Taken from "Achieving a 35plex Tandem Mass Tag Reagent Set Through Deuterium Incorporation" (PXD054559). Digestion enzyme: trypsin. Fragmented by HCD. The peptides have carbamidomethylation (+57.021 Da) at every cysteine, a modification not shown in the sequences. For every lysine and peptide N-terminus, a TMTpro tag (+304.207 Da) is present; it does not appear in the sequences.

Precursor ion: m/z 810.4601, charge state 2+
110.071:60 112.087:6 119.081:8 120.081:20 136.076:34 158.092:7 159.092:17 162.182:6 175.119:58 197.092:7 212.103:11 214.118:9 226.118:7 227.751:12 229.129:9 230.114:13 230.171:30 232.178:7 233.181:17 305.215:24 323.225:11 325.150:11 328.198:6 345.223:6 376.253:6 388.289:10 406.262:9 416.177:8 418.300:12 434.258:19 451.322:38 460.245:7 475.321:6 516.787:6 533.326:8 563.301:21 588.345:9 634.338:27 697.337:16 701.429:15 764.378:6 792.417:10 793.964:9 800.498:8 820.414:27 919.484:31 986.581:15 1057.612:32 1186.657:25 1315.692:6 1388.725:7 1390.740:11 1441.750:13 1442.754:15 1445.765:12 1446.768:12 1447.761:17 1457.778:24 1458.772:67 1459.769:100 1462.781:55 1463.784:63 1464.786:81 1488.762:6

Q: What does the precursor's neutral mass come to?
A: The neutral mass is 1618.906 Da, from (m/z − 1.00728) × 2.

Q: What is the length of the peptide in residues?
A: Residue count: 12.

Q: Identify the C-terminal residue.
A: Arginine (R).

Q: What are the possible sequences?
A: EEAWVIGSVVAR
Estimated confidence: secure

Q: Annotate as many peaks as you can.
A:
* 175.12 = y1
* 345.22 = y3
* 588.35 = y6
* 701.43 = y7
* 800.50 = y8
* 986.58 = y9
* 1057.61 = y10
* 1186.66 = y11
* 434.26 = b1
* 563.30 = b2
* 634.34 = b3
* 820.41 = b4
* 919.48 = b5
* 158.09 = y1-NH3
* 229.13 = y2-NH3
* 328.20 = y3-NH3
* 406.26 = a1
* 792.42 = a4
* 112.09 = imm(R-NH3)
* 159.09 = imm(W)
* 305.22 = intact tag

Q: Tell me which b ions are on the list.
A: b1, b2, b3, b4 and b5.

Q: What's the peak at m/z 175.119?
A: You are looking at y1 at m/z 175.119, which corresponds to the last residue (R), charge 1+.

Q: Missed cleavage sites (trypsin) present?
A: None present.

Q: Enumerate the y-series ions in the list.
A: y1, y3, y6, y7, y8, y9, y10 and y11.